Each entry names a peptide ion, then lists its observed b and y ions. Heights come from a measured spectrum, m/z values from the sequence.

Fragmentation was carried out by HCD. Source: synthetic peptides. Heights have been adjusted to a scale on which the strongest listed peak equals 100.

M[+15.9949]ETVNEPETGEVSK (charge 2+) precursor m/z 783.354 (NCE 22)
147.11	3	y1
234.14	13	y2
277.09	34	b2
333.21	9	y3
378.13	19	b3
462.26	2	y4
477.20	15	b4
519.28	7	y5
545.26	2	y10²⁺
591.24	12	b5
620.33	9	y6
645.31	5	y12²⁺
720.29	41	b6
749.37	2	y7
846.42	100	y8
946.38	3	b8
975.46	22	y9
1047.43	2	b9
1089.51	66	y10
1188.57	23	y11
1233.49	4	b11
1289.62	27	y12
1332.56	6	b12
1418.66	2	y13
1419.59	2	b13

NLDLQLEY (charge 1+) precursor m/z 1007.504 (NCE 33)
182.08	3	y1
228.13	100	b2
311.12	3	y2
343.16	93	b3
424.21	3	y3
456.25	42	b4
552.27	2	y4
584.30	29	b5
697.39	15	b6
826.43	5	b7

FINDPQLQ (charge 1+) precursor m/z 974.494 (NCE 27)
147.08	8	y1
260.16	9	y2
261.16	7	b2
375.20	5	b3
485.27	100	y4
490.23	21	b4
587.28	5	b5
600.30	14	y5
714.34	7	y6
715.34	31	b6
828.43	63	b7

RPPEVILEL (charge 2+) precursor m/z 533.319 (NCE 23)
132.10	31	y1
254.16	1	b2
261.14	24	y2
346.71	14	b6²⁺
374.23	14	y3
403.25	33	b7²⁺
467.77	84	b8²⁺
480.26	3	b4
487.31	2	y4
579.32	16	b5
692.41	74	b6
805.49	100	b7
934.54	71	b8

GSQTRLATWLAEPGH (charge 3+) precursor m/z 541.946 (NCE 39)
145.06	3	b2
156.08	68	y1
213.10	26	y2
310.15	100	y3
439.19	4	y4
510.23	10	y5
530.27	8	b5
623.31	5	y6
643.35	4	b6
714.39	7	b7
815.44	12	b8
1001.52	7	b9

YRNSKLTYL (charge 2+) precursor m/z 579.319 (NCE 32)
132.10	8	y1
295.17	100	y2
320.17	8	b2
325.17	8	b5²⁺
381.72	22	b6²⁺
396.21	9	y3
432.24	56	b7²⁺
434.21	8	b3
513.77	51	b8²⁺
521.25	17	b4
637.39	2	y5
649.34	94	b5
762.43	91	b6
838.47	4	y7
863.47	60	b7
1026.54	7	b8

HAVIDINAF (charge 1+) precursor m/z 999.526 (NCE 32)
209.10	98	b2
308.17	95	b3
421.26	42	b4
536.28	100	b5
649.37	29	b6
763.41	21	b7
834.45	23	b8

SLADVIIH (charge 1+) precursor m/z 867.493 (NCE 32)
156.08	90	y1
201.12	24	b2
269.16	79	y2
272.16	13	b3
382.24	29	y3
387.19	75	b4
481.31	12	y4
486.26	100	b5
596.34	5	y5
599.34	44	b6
667.38	4	y6
712.42	8	b7